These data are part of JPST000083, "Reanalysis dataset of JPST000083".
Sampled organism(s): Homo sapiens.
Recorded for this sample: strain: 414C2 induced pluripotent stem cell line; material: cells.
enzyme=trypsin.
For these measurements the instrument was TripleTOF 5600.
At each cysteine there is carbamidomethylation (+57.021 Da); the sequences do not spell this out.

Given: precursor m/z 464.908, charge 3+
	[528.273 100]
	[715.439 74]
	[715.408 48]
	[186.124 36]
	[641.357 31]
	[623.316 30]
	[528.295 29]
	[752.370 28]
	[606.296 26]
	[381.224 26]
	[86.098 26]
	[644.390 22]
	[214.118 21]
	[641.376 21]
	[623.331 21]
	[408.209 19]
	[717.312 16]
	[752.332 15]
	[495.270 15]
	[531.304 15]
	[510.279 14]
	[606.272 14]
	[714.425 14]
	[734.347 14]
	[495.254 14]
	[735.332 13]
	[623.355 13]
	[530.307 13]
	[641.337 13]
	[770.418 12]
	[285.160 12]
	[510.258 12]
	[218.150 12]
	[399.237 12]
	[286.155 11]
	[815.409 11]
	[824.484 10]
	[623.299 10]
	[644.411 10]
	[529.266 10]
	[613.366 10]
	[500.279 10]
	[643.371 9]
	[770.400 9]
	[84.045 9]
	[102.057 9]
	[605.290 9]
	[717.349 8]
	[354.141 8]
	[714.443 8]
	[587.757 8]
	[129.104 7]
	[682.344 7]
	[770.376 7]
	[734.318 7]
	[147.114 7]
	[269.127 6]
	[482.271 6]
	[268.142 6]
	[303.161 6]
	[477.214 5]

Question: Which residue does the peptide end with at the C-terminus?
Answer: That is lysine (K).

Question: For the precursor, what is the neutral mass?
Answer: By the relation M = (m/z − 1.00728) × 3, M is 1391.702 Da.

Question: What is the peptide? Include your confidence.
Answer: ERIEIEQNYAK 99%

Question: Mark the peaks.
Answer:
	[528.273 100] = b4
	[715.439 74] = unassigned
	[715.408 48] = unassigned
	[186.124 36] = unassigned
	[641.357 31] = b5
	[623.316 30] = y5
	[528.295 29] = unassigned
	[752.370 28] = y6
	[606.296 26] = y5-NH3
	[381.224 26] = b3-H2O
	[86.098 26] = L/I immonium
	[644.390 22] = unassigned
	[214.118 21] = unassigned
	[641.376 21] = unassigned
	[623.331 21] = y10-H2O(2+)
	[408.209 19] = unassigned
	[717.312 16] = unassigned
	[752.332 15] = unassigned
	[495.270 15] = unassigned
	[531.304 15] = unassigned
	[510.279 14] = unassigned
	[606.272 14] = unassigned
	[714.425 14] = unassigned
	[734.347 14] = y6-H2O
	[495.254 14] = y4
	[735.332 13] = y6-NH3
	[623.355 13] = b5-H2O
	[530.307 13] = unassigned
	[641.337 13] = unassigned
	[770.418 12] = unassigned
	[285.160 12] = unassigned
	[510.258 12] = b4-H2O
	[218.150 12] = y2
	[399.237 12] = b3
	[286.155 11] = b2
	[815.409 11] = unassigned
	[824.484 10] = unassigned
	[623.299 10] = unassigned
	[644.411 10] = unassigned
	[529.266 10] = unassigned
	[613.366 10] = a5
	[500.279 10] = unassigned
	[643.371 9] = unassigned
	[770.400 9] = b6
	[84.045 9] = E-H2O immonium
	[102.057 9] = a1
	[605.290 9] = unassigned
	[717.349 8] = unassigned
	[354.141 8] = unassigned
	[714.443 8] = unassigned
	[587.757 8] = unassigned
	[129.104 7] = y1-H2O
	[682.344 7] = unassigned
	[770.376 7] = unassigned
	[734.318 7] = unassigned
	[147.114 7] = y1
	[269.127 6] = b2-NH3
	[482.271 6] = unassigned
	[268.142 6] = b2-H2O
	[303.161 6] = unassigned
	[477.214 5] = unassigned

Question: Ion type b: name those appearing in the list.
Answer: b2, b3, b4, b5 and b6.